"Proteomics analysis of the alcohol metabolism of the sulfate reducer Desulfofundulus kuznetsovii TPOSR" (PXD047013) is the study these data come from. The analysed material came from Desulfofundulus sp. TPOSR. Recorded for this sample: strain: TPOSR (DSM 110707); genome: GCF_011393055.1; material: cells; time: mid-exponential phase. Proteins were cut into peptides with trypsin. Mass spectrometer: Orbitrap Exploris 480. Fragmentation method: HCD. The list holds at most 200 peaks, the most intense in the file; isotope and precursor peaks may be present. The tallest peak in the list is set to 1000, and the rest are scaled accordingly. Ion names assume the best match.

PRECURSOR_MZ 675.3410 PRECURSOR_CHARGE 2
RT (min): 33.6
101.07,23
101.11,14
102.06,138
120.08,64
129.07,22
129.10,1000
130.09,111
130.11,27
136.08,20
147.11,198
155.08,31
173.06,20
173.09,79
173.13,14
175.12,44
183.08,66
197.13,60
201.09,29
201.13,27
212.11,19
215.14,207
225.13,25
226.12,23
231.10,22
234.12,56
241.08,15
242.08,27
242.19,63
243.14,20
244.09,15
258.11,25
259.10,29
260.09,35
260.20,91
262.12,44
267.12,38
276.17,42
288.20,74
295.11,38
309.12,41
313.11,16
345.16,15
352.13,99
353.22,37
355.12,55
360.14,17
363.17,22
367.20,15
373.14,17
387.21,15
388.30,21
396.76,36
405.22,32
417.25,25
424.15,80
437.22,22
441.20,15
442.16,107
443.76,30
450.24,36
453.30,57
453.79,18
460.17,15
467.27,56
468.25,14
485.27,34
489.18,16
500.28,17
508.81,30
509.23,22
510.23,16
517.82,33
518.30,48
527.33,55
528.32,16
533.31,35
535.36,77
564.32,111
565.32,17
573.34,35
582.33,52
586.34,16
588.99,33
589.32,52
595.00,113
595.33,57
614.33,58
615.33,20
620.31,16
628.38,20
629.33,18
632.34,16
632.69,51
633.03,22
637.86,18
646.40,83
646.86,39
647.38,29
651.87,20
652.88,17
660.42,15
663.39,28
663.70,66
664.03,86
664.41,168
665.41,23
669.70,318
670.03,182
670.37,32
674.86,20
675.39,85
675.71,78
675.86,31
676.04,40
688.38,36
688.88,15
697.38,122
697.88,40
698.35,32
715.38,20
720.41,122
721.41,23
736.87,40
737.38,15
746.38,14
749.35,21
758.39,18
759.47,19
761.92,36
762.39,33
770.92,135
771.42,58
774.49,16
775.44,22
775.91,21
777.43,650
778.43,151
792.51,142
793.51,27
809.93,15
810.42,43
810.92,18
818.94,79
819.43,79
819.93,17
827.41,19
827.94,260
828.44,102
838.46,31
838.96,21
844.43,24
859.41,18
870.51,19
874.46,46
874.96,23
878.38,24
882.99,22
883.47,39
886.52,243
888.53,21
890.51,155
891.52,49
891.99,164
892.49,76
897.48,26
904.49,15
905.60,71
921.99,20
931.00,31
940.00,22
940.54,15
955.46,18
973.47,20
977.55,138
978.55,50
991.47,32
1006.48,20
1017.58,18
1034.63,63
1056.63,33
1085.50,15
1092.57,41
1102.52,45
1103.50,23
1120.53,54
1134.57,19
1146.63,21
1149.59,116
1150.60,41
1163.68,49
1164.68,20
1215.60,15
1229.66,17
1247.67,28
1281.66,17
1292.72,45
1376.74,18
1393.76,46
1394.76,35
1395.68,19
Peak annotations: y1 +R 175.12, y2 +I 288.20, y3 +E 417.25, y4 +F 564.32, y5 +V 663.39, y6 +G 720.41, y7 +G 777.43, y8 +L 890.51, y9 +S 977.55, y10 +D 1092.57, y11 +G 1149.59, b2 +EA 201.09, b3 +G 258.11, b4 +D 373.14, b5 +S 460.17, b2-H2O 183.08, b4-H2O 355.12, b5-H2O 442.16, a1 102.06, a2 173.09, internal GDS-H2O 242.08, internal AGD 244.09, internal GDS 260.09, Imm-F 120.08, y4 isotope 565.32, y6 isotope 721.41, y7 isotope 778.43, y8 isotope 891.52, y9 isotope 978.55, y11 isotope 1150.60
Likeliest peptide: EAGDSLGGVFEIR (almost certain, 99%)
PTMs: none
Molecular formula: C58H92N16O21
Calculated mass: 1348.6623 Da
Intensity explained: 23%
Cleavages seen: 11 of 12
Observed mass: 1348.667 Da
Order not fixed by the main ion series: E1-A2